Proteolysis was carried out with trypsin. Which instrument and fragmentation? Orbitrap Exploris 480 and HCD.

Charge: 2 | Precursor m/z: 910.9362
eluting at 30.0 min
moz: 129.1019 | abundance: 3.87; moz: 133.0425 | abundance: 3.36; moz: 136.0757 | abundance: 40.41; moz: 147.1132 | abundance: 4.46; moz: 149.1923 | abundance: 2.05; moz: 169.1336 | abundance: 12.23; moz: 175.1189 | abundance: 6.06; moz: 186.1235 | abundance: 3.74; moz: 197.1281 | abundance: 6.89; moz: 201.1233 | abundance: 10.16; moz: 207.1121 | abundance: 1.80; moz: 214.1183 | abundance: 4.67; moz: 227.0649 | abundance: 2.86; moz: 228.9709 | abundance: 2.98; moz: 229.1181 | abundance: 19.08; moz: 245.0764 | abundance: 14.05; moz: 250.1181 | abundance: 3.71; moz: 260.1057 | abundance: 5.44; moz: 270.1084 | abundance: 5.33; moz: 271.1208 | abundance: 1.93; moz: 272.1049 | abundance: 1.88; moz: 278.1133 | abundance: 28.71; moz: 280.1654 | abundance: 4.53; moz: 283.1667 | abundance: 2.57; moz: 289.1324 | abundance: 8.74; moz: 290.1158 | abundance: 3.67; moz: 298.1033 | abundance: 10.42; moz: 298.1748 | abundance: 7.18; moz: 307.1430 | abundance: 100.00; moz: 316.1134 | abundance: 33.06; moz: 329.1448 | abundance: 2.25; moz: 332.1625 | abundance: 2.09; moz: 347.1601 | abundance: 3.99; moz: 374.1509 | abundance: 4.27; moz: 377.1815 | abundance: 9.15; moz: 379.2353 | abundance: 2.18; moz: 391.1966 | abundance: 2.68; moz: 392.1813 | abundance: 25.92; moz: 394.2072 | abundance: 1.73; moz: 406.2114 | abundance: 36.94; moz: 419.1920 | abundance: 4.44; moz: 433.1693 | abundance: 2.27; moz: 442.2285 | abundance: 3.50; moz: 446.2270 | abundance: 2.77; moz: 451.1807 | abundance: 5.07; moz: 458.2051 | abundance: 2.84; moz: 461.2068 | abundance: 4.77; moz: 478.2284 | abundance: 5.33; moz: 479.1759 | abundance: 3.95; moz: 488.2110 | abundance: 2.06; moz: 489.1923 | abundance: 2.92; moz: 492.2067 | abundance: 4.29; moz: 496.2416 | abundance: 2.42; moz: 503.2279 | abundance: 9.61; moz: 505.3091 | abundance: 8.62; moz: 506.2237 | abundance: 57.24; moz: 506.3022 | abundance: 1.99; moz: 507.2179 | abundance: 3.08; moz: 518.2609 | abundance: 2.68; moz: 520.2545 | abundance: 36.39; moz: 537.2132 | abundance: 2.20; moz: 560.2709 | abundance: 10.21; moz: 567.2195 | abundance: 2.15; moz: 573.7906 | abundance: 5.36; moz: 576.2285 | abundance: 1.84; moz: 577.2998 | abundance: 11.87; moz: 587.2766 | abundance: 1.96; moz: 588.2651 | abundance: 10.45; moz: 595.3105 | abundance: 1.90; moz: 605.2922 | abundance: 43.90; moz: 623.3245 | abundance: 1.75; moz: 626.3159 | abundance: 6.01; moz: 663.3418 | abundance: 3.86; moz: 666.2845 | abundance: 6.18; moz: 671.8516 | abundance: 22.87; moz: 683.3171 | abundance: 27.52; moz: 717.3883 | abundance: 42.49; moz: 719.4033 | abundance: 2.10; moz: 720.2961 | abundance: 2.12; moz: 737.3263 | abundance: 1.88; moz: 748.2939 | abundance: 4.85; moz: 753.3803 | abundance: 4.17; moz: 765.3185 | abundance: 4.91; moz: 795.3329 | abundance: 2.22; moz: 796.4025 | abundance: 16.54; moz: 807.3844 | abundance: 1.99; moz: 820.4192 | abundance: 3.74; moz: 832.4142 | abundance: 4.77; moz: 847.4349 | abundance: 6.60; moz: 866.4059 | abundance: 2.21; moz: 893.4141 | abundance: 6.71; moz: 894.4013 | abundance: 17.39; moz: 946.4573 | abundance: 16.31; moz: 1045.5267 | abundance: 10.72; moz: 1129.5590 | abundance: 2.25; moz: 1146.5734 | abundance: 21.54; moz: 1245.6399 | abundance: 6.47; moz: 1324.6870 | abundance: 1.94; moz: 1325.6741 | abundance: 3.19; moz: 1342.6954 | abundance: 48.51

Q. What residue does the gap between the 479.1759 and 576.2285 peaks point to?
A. The interval measures 97.0526 and matches proline (P), residue mass 97.0528.

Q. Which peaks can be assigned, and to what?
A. 175.12 y1+ +R, 505.31 y4+ +TTK, 717.39 y6+ +PD, 832.41 y7+ +D, 946.46 y8+ +N, 1045.53 y9+ +V, 1146.57 y10+ +T, 573.79 y10++, 1245.64 y11+ +V, 623.32 y11++, 1342.70 y12+ +P, 671.85 y12++, 753.38 y13++ +Y, 245.08 b2+ +ED, 316.11 b3+ +A, 479.18 b4+ +Y, 576.23 b5+ +P, 1324.69 y12-H2O+, 1325.67 y12-NH3+, 663.34 y12-NH3++, 227.06 b2-H2O+, 298.10 b3-H2O+, 451.18 a4+, 280.17 internal PVT-H2O, 298.17 internal PVT, 329.14 internal VND, 332.16 internal AYP, 446.23 internal DTTK, 626.32 internal PVTVND, 136.08 Y immonium

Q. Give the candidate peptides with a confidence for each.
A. EDAYPVTVNDPDTTKR, probability 99%

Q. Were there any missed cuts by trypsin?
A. Missed cleavage count: 1; located after K15.

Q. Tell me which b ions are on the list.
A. b2, b3, b4 and b5.

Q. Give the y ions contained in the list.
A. y1, y4, y6, y7, y8, y9, y10, y11, y12 and y13.